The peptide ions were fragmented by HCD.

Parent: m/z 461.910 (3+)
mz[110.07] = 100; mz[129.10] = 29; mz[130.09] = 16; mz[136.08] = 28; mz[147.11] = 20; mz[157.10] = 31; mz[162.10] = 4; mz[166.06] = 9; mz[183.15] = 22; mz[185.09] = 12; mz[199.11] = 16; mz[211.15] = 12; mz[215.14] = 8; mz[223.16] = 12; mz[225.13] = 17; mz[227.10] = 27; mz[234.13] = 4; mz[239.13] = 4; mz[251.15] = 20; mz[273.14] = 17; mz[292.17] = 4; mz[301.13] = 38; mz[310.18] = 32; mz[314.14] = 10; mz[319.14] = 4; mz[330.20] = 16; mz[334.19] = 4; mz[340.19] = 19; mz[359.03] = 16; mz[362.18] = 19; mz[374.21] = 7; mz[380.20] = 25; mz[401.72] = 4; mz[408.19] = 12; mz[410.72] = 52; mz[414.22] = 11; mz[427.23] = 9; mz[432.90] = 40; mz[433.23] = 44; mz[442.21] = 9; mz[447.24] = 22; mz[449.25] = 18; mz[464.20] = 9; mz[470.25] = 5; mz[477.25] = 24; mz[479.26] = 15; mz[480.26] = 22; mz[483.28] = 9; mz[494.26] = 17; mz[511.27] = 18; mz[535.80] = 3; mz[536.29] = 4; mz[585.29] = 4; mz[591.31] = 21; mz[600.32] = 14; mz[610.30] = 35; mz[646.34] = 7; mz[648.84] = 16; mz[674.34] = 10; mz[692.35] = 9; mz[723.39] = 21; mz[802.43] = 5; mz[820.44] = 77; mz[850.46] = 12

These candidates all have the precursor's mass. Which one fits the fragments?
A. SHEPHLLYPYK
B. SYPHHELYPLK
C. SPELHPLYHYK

It is C, SPELHPLYHYK.

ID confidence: 99%
What each peak is: 110.07 immonium H, 129.10 y1-H2O, 130.09 y1-NH3, 136.08 immonium Y, 147.11 y1, 157.10 a2, 183.15 internal PL-CO, 185.09 b2, 199.11 internal PE-CO, 211.15 internal PL, 223.16 internal LH-CO, 227.10 internal PE, 251.15 internal LH, 273.14 internal YH-CO, 292.17 y2-H2O, 301.13 internal YH, 310.18 y2, 314.14 b3, 340.19 internal PEL, 362.18 internal ELH-H2O, 374.21 internal PLY, 380.20 internal ELH, 410.72 y6^2, 414.22 internal LYH, 432.90 y10^3, 433.23 y10^3 iso1, 447.24 y3, 464.20 internal YHY, 477.25 internal PELH, 479.26 y7^2, 511.27 internal HPLY, 535.80 y8^2, 591.31 y9-H2O^2, 600.32 y9^2, 610.30 y4, 648.84 y10^2, 674.34 internal PLYHY, 723.39 y5, 820.44 y6